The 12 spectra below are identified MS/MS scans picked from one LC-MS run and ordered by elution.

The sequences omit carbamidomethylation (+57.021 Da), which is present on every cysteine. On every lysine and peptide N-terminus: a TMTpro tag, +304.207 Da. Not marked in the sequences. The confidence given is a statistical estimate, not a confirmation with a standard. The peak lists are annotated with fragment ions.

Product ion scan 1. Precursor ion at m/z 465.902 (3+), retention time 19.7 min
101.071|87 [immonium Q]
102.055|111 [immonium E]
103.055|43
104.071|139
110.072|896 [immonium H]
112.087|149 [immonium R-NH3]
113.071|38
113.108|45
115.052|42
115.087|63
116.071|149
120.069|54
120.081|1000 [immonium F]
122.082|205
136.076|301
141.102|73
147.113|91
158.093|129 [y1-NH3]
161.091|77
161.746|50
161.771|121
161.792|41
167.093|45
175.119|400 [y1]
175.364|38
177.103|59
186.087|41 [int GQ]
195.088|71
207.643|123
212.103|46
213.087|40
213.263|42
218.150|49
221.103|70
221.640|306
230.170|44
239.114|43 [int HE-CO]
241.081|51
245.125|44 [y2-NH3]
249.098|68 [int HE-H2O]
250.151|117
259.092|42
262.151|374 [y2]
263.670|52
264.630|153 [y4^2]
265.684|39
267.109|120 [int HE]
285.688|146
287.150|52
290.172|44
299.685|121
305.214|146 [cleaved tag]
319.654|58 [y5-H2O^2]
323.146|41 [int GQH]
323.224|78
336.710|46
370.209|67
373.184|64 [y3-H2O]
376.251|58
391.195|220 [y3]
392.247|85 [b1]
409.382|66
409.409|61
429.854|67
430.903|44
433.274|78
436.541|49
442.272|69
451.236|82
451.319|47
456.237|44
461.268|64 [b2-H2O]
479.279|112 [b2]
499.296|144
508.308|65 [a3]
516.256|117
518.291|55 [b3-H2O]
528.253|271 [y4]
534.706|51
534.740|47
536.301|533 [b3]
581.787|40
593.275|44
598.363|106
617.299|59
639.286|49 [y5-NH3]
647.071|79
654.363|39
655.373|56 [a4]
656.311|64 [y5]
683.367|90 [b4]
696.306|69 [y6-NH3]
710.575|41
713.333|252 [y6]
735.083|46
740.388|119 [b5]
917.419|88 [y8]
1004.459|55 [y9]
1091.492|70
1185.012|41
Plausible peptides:
- SSGFGQHESR (0.99)
Molecular formula: C52[13C]7H91N17[15N]2O20; Calculated mass: 1394.6863 Da; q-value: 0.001; Protein: Filaggrin-2 (FLG2, Q5D862); Protein's organism: Homo sapiens

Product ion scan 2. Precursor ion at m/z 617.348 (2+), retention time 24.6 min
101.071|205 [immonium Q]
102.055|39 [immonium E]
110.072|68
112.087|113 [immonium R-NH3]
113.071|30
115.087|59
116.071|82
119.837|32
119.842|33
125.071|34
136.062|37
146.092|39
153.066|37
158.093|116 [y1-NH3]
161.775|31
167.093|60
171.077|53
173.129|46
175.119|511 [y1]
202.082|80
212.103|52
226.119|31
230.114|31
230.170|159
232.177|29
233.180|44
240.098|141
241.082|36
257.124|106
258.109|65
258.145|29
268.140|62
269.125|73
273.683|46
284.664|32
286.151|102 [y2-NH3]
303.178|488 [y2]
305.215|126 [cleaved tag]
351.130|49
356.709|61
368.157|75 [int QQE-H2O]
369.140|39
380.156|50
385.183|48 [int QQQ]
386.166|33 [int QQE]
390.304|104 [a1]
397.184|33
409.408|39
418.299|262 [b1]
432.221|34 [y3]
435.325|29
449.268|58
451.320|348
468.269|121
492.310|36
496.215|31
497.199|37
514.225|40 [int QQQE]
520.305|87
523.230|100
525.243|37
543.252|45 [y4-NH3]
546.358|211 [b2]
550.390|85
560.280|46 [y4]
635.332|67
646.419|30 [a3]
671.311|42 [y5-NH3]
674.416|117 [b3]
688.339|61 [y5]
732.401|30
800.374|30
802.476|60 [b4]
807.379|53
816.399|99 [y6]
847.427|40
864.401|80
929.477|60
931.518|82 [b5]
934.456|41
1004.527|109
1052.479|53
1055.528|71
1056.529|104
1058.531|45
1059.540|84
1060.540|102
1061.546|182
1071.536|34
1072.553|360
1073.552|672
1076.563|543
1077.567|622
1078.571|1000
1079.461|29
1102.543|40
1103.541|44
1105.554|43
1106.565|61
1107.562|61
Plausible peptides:
- LQQQEQR (0.99)
Molecular formula: C45[13C]7H89N15[15N]2O17; Calculated mass: 1232.6798 Da; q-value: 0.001; Protein: Centrosomal protein of 170 kDa (CEP170, Q5SW79); Position in protein: 748-754; Protein's organism: Homo sapiens

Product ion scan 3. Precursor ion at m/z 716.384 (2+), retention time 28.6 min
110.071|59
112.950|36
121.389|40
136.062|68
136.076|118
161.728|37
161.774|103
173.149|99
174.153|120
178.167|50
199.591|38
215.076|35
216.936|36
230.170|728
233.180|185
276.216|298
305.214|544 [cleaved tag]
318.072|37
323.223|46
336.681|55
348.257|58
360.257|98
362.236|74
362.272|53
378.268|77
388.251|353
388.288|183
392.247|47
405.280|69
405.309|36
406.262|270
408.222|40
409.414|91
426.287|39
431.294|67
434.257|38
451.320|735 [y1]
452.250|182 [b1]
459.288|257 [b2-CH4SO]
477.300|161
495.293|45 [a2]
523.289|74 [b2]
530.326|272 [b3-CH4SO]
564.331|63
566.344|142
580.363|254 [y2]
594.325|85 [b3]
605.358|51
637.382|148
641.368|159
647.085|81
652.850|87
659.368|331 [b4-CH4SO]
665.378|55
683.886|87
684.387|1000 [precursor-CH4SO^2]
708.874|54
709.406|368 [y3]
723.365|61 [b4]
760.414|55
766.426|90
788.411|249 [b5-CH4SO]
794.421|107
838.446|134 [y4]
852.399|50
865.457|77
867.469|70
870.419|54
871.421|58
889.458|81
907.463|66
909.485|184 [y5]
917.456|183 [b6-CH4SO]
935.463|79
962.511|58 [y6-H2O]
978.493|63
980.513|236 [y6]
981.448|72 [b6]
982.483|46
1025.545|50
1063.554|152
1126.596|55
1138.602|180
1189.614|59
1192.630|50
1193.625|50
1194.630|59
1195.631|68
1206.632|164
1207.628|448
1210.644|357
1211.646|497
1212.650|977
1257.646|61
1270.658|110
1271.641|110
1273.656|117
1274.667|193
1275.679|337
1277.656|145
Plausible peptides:
- M(+15.99)AAEEEK (0.99)
Molecular formula: C48[13C]14H104N10[15N]4O21S; Calculated mass: 1430.7572 Da; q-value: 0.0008; Protein: Adenylosuccinate lyase (ADSL, P30566); Position in protein: 76-82; Protein's organism: Homo sapiens
Another precursor seems to contribute: TASTEADK/2 at m/z 715.90, with b2 477.300, b3 564.331, y2 566.344, y3 637.382, b4 665.378, y4 766.426, b5 794.421, b6 865.457, y5 867.469, y7 1025.545

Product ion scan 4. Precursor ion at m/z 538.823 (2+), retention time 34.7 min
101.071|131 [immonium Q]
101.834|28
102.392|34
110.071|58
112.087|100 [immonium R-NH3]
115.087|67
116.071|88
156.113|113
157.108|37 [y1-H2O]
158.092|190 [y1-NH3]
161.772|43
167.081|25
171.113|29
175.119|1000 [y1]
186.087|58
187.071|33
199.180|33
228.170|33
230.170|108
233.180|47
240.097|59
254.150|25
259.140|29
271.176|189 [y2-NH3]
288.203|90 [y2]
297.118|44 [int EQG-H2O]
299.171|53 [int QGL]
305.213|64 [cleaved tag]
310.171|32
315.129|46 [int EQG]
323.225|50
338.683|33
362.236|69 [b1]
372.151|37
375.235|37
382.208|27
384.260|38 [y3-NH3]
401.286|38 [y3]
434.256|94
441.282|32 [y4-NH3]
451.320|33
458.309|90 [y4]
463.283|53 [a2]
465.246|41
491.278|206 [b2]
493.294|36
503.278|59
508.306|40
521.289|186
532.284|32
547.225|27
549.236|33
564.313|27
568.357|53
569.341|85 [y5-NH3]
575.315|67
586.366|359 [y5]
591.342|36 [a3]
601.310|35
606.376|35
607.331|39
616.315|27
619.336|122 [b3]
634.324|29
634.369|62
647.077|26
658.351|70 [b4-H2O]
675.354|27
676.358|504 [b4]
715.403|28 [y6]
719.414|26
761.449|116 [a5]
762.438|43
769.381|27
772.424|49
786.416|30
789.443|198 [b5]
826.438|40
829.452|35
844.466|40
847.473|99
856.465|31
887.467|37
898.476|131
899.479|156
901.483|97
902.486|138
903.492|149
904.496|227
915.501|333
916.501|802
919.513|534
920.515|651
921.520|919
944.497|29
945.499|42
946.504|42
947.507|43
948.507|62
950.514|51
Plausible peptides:
- GEQGLLR (0.99)
Molecular formula: C40[13C]7H82N12[15N]2O14; Calculated mass: 1075.6310 Da; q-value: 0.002

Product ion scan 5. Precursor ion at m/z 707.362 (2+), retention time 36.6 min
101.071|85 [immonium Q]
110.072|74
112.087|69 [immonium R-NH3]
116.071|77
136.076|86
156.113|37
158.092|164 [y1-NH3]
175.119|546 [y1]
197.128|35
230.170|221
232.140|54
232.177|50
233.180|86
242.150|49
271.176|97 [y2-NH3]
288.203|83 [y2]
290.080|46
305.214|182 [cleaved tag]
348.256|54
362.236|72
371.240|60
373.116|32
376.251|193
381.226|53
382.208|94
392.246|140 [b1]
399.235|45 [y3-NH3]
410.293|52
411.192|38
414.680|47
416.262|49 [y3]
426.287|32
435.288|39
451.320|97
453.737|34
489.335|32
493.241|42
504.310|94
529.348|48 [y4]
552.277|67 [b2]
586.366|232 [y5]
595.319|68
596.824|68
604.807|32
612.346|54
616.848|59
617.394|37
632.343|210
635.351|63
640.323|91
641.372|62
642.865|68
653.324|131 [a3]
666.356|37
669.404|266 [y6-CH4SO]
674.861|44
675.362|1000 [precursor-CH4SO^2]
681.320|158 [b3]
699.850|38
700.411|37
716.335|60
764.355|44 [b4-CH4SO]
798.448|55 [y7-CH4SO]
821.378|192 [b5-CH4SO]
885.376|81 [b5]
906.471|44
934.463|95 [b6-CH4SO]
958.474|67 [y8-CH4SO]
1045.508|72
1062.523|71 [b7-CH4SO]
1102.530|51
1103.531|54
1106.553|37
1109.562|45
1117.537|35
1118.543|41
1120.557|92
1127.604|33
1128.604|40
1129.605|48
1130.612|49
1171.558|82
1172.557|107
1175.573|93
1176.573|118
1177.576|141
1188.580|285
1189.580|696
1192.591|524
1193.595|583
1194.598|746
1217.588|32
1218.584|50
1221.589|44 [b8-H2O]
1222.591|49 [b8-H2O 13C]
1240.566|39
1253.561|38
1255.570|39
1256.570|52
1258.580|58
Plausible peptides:
- SCEM(+15.99)GLQLR (0.99)
Molecular formula: C51[13C]7H101N15[15N]2O19S2; Calculated mass: 1412.7077 Da; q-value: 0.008; Protein: Exosome complex component RRP41 (EXOSC4, Q9NPD3); Position in protein: 96-104; Protein's organism: Homo sapiens

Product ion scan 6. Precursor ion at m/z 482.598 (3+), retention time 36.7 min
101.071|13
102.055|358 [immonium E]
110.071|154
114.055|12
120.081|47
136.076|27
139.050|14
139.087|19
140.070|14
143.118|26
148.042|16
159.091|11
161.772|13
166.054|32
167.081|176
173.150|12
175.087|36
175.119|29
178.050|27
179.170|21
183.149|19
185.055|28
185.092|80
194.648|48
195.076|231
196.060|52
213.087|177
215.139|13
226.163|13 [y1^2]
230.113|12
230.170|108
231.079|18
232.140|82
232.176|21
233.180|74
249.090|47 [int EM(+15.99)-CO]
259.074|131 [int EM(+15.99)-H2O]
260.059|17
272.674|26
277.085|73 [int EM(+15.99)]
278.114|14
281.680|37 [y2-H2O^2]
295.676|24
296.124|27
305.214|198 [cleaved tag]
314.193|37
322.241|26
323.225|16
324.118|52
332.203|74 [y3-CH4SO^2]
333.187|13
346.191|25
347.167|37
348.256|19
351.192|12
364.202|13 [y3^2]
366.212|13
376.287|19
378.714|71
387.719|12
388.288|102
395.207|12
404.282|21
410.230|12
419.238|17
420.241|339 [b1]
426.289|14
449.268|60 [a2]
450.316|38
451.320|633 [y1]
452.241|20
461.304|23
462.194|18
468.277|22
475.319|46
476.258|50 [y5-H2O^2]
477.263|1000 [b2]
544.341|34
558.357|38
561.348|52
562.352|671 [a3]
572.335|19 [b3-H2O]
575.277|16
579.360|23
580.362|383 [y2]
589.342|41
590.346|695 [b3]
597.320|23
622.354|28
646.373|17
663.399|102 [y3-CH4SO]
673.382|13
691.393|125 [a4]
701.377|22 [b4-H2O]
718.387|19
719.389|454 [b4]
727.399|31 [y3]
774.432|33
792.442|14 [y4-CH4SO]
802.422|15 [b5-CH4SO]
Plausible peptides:
- DGLEM(+15.99)EK (0.98)
Molecular formula: C49[13C]14H106N10[15N]4O21S; Calculated mass: 1444.7729 Da; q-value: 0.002; Protein: Translationally-controlled tumor protein (TPT1, P13693); Position in protein: 165-171; Protein's organism: Homo sapiens

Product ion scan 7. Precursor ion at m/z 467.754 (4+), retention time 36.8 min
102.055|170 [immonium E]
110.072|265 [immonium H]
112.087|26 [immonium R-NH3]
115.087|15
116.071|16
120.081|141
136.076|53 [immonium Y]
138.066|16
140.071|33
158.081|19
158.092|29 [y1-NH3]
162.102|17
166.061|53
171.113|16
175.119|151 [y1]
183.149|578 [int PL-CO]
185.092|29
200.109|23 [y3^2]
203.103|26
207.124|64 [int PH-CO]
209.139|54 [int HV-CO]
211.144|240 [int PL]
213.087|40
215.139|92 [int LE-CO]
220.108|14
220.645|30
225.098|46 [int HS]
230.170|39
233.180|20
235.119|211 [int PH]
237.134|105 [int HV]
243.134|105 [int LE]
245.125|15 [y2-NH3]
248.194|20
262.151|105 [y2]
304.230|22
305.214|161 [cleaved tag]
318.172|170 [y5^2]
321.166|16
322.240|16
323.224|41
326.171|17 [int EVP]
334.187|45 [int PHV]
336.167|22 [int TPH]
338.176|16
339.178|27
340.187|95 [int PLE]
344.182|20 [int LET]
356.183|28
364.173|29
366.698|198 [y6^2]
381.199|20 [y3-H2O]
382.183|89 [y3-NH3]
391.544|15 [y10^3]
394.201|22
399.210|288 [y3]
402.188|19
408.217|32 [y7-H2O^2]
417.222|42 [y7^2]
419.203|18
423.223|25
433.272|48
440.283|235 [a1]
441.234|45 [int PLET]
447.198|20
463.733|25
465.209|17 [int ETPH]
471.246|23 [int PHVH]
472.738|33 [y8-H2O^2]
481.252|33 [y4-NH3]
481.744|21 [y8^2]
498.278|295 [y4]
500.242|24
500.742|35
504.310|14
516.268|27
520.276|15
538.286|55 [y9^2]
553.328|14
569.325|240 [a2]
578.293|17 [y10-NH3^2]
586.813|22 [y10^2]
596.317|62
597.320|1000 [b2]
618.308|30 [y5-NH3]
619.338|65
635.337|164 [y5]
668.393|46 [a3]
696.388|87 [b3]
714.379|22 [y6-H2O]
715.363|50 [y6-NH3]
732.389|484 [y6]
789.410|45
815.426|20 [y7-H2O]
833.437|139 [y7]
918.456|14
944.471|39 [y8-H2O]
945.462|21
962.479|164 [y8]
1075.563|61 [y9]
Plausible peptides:
- YEVPLETPHVHSR (0.99)
Molecular formula: C78[13C]7H131N21[15N]2O24; Calculated mass: 1866.9913 Da; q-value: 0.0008; Protein: Lysosomal alpha-glucosidase (GAA, P10253); Position in protein: 191-203; Protein's organism: Homo sapiens

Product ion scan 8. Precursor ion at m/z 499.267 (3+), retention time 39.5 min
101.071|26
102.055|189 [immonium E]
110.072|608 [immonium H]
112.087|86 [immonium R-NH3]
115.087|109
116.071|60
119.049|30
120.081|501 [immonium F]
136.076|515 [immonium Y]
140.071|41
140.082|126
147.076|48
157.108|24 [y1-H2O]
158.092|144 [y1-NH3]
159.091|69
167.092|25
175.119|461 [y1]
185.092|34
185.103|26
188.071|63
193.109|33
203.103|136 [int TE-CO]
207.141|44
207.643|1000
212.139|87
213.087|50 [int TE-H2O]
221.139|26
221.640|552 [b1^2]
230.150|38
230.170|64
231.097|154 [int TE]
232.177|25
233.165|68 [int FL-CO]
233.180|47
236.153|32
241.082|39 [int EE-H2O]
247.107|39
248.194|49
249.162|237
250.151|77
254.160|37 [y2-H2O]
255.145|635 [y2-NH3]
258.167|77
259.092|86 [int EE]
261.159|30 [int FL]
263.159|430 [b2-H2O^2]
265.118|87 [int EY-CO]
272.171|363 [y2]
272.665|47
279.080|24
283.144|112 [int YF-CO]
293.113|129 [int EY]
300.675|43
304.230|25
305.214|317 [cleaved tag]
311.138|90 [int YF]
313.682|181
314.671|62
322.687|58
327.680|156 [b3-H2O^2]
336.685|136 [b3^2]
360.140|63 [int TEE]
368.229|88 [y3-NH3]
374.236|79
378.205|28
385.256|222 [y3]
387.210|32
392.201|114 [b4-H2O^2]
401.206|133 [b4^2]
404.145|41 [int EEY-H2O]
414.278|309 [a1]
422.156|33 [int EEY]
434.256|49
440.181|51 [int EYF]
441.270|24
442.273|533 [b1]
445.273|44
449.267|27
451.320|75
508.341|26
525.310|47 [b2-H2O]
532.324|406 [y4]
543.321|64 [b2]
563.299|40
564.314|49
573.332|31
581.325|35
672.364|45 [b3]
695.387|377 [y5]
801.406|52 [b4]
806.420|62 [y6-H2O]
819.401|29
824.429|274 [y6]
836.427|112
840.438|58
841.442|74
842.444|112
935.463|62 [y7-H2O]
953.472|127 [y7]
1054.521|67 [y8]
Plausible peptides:
- HTEEYFLPR (0.99)
Molecular formula: C63[13C]7H103N15[15N]2O19; Calculated mass: 1494.7792 Da; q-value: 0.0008; Protein: Glutamine-dependent NAD(+) synthetase (NADSYN1, Q6IA69); Position in protein: 137-145; Protein's organism: Homo sapiens

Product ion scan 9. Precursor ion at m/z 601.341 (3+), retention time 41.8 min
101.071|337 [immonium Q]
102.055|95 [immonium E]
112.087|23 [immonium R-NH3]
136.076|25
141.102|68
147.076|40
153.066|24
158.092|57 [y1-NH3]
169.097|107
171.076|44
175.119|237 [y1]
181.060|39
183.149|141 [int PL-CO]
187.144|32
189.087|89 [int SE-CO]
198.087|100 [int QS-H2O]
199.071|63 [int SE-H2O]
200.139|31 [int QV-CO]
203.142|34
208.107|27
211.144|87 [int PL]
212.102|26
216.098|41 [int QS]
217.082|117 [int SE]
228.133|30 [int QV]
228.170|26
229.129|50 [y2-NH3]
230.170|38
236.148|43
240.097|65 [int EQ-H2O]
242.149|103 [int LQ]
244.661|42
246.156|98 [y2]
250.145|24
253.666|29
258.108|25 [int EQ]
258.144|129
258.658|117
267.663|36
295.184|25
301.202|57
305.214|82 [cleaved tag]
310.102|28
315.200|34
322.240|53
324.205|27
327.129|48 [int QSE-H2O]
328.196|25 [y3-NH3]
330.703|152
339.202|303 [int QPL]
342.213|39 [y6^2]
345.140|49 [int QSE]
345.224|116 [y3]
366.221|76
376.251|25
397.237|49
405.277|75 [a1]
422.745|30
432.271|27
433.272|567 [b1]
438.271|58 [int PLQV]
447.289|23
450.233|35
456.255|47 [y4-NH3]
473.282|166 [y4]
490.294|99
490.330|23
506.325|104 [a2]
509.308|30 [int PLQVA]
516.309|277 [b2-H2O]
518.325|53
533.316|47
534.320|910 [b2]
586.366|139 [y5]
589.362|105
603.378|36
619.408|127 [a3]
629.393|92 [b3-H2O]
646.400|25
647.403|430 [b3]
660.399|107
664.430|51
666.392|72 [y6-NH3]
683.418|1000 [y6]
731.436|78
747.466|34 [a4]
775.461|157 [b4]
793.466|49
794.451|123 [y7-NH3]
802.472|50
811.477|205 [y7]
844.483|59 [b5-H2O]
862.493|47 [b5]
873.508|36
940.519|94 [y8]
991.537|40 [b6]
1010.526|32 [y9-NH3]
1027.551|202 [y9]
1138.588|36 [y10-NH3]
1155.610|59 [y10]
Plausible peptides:
- QTLQSEQPLQVAR (0.99)
Molecular formula: C71[13C]7H133N21[15N]2O25; Calculated mass: 1801.0019 Da; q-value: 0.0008; Protein: 26S proteasome regulatory subunit 7 (PSMC2, P35998); Position in protein: 85-97; Protein's organism: Homo sapiens

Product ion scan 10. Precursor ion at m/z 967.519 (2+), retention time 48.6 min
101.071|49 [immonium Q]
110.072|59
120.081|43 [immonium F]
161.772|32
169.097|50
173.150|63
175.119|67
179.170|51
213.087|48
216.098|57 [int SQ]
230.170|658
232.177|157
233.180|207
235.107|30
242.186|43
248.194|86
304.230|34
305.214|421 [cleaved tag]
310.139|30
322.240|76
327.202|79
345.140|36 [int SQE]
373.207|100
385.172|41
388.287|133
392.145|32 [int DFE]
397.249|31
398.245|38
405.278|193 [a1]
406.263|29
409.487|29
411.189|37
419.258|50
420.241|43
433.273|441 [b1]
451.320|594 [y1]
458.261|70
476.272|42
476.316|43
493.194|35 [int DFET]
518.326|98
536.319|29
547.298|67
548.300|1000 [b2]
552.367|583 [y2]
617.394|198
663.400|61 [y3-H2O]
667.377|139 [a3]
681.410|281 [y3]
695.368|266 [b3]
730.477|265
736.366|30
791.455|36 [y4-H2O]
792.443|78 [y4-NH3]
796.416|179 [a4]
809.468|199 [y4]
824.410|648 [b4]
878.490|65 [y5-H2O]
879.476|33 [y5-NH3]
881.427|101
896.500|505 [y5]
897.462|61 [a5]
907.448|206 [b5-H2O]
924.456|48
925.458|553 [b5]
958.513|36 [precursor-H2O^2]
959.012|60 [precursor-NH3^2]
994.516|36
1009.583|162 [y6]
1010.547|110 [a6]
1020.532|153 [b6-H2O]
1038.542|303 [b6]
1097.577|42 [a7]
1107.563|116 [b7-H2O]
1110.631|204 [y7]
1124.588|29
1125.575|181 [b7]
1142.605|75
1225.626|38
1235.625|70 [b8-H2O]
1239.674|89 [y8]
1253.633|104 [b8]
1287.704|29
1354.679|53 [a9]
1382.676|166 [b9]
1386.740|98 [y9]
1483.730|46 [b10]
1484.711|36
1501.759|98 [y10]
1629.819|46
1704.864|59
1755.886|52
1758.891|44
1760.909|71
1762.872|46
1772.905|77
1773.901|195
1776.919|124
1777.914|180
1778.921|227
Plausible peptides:
- QDFETLSQETK (0.99)
Molecular formula: C72[13C]14H138N16[15N]4O29; Calculated mass: 1933.0290 Da; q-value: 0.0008; Protein: Early endosome antigen 1 (EEA1, Q15075); Position in protein: 814-824; Protein's organism: Homo sapiens

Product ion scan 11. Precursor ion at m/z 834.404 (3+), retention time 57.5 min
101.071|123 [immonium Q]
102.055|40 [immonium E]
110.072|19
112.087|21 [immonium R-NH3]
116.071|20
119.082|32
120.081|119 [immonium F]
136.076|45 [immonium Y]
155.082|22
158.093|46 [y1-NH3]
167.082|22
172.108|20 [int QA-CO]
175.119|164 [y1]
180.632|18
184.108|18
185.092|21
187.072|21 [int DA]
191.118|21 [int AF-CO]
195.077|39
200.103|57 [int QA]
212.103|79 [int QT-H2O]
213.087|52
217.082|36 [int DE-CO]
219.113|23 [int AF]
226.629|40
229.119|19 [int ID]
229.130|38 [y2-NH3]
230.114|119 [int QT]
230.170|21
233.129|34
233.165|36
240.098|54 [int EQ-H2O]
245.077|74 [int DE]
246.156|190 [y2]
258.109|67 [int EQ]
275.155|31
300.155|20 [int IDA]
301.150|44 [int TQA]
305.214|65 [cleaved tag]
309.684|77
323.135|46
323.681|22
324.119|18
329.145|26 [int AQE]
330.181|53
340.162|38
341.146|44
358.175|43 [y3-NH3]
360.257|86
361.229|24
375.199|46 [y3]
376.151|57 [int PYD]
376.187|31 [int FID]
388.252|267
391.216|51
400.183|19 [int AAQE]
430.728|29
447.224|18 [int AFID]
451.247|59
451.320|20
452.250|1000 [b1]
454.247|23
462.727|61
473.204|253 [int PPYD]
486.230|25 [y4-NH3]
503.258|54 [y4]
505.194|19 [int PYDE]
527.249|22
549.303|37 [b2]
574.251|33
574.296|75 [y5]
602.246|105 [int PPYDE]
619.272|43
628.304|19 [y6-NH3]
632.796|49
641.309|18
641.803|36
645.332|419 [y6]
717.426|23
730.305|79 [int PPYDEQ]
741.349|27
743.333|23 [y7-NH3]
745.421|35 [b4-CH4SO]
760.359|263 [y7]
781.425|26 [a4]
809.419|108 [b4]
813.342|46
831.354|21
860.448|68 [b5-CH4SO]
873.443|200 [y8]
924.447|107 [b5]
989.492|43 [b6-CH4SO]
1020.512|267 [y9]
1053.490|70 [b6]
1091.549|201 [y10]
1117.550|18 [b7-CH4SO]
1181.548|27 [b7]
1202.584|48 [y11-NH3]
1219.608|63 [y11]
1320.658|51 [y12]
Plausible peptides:
- M(+15.99)PPYDEQTQAFIDAAQEAR (0.99)
Molecular formula: C102[13C]7H166N26[15N]2O37S; Calculated mass: 2500.1865 Da; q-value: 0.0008; Protein: Glucosidase 2 subunit beta (PRKCSH, P14314); Position in protein: 356-374; Protein's organism: Homo sapiens

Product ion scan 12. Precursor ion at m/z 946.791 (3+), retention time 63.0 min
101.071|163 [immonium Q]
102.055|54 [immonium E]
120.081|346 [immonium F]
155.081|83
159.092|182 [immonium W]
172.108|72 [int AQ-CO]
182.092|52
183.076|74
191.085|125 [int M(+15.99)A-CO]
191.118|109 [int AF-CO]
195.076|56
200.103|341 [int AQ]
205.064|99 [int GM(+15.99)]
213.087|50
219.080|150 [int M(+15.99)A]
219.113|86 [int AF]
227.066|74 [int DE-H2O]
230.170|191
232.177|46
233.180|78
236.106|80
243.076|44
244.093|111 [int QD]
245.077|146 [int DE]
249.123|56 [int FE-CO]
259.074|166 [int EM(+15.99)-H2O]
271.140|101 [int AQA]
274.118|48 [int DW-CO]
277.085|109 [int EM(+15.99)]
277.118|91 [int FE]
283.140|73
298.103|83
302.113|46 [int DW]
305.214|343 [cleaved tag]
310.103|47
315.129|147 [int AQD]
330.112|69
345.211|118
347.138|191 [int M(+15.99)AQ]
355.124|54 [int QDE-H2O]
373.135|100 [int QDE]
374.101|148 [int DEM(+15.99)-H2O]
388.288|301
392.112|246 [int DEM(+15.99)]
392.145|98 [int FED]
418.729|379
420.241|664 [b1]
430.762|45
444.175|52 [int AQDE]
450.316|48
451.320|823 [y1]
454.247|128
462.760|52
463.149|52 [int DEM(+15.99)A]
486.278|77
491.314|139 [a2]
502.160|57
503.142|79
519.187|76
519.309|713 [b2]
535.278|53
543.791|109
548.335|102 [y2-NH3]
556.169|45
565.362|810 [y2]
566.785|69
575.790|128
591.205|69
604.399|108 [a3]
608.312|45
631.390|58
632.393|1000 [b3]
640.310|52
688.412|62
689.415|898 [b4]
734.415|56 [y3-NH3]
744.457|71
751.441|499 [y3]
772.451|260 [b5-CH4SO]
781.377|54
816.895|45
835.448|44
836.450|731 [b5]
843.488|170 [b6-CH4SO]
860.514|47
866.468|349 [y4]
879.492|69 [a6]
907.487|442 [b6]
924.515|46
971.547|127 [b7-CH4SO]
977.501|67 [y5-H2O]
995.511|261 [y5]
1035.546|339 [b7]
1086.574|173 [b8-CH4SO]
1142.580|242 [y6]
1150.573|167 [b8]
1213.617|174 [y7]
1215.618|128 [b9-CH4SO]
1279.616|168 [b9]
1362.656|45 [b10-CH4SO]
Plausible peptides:
- DVLGM(+15.99)AQDEM(+15.99)AQAFEDWNK (0.99)
Molecular formula: C110[13C]14H190N26[15N]4O41S2; Calculated mass: 2837.3497 Da; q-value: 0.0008; Protein: 6-phosphogluconate dehydrogenase, decarboxylating (PGD, P52209); Position in protein: 207-225; Protein's organism: Homo sapiens

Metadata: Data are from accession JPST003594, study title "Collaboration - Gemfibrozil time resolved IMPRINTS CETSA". The sample under study is from Homo sapiens. Time-resolved IMPRINTS-CETSA (thermal shift proteomics) study of PC3 prostate cancer cells treated with 1 mM gemfibrozil, to find proteins whose thermal stability changes over time after treatment. DMSO control and four treatment times (30 min, 2 h, 6 h, 12 h) in three biological replicates were TMT16-multiplexed per heating temperature and fractionated before LC-MS. Proteins were proteolysed with trypsin. Precursors were fragmented using HCD; instrument: Q Exactive.